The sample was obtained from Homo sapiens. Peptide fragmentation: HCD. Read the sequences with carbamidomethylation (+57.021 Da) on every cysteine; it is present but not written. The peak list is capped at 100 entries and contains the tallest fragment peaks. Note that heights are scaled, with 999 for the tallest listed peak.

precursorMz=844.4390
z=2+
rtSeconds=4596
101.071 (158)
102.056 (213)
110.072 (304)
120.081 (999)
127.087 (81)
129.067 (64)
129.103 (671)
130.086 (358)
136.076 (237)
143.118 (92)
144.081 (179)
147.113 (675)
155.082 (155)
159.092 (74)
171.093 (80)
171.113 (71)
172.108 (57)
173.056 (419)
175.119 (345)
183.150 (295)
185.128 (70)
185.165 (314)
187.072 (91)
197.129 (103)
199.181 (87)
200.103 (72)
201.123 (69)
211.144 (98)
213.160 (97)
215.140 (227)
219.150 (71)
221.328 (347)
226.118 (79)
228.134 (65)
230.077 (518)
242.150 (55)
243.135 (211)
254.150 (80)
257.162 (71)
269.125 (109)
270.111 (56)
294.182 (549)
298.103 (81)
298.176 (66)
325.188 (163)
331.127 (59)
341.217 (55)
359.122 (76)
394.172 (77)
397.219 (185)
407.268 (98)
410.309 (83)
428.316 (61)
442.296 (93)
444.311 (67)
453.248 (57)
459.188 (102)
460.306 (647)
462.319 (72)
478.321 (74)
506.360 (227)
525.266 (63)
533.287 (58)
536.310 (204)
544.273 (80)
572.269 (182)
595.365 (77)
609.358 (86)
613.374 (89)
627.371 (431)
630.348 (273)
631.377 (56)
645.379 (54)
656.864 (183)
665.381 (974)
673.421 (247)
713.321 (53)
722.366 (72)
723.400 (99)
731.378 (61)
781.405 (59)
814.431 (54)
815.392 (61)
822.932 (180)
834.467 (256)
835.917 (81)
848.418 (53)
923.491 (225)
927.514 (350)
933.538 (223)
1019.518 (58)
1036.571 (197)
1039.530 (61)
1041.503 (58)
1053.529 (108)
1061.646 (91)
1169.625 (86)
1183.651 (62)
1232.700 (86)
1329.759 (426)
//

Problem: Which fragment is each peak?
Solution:
147.113 → y1 +K
294.182 → y2 +F
407.268 → y3 +L
536.310 → y4 +E
834.467 → y7 +NLA
933.538 → y8 +V
1061.646 → y9 +K
1232.700 → y11 +GN
1329.759 → y12 +P
665.381 → y12++
173.056 → b1 +(+43.01)-E
230.077 → b2 +G
359.122 → b3 +E
129.103 → y1-H2O
130.086 → y1-NH3
656.864 → y12-NH3++
331.127 → a3
835.917 → parent-NH3++
269.125 → internal PGN
397.219 → internal PGNK
102.056 → Imm-E
120.081 → Imm-F

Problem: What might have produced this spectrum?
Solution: (+43.01)-EGEPGNKVNLAELFK
Match probability: 99%
Could also be: nothing close